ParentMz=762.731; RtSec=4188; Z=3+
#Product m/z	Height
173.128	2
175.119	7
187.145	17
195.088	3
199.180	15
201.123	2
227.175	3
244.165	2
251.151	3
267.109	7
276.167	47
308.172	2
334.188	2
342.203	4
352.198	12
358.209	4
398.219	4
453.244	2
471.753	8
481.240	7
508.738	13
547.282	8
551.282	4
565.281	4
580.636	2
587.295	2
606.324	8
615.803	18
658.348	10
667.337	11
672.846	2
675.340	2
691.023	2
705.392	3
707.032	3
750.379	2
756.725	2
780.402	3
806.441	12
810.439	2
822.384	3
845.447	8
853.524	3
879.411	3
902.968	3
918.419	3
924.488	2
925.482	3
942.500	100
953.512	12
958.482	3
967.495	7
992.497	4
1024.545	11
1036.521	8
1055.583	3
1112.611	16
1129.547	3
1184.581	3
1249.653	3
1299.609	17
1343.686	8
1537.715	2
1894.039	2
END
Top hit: TLHEWLQQHGIPGLQGVDTR picked at isotope +1 (confidence 90%)
Mods: none | Molecular formula: C101H157N31O30 | Calculated mass: 2284.1713 Da | Backbone bonds with an ion: 13 of 19 | Protein's organism: Homo sapiens | Observed mass: 2285.171 Da (M+1 peak)
Ions assigned:
175.119	y1+
187.145	a2+
195.088	int HG
251.151	int LH
267.109	int HE
276.167	y2+
308.172	int HGI
334.188	b3-H2O+
352.198	b3+
453.244	a4+
471.753	y9++
481.240	b4+
547.282	y5+
587.295	b9++
615.803	b10++
675.340	y6+
691.023	y18+++
756.725	precursor-NH3+++
780.402	b6+
845.447	y8+
902.968	y16++
924.488	y9-H2O+
925.482	y9-NH3+
942.500	y9+
967.495	y17++
1036.521	b8+
1055.583	y10+
1112.611	y11+
1249.653	y12+
1343.686	b11+

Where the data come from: Origin (species): Homo sapiens. Conditioned medium fractionated with 30 kDa and 3 kDa spin filters; cell lysate short SDS-PAGE and in-gel digestion; nanoUPLC C18 reversed phase coupled to a Q Exactive Plus, positive mode, top-12 HCD, label-free. Conditions of this sample: strain: primary adipose-derived stem cells; medium: StemPro E8 serum- and albumin-free medium; time: 24 h preconditioning; method: nanoUPLC C18 reversed phase, Q Exactive Plus, positive mode, label-free. The digest was prepared with trypsin. Peptide fragmentation: HCD.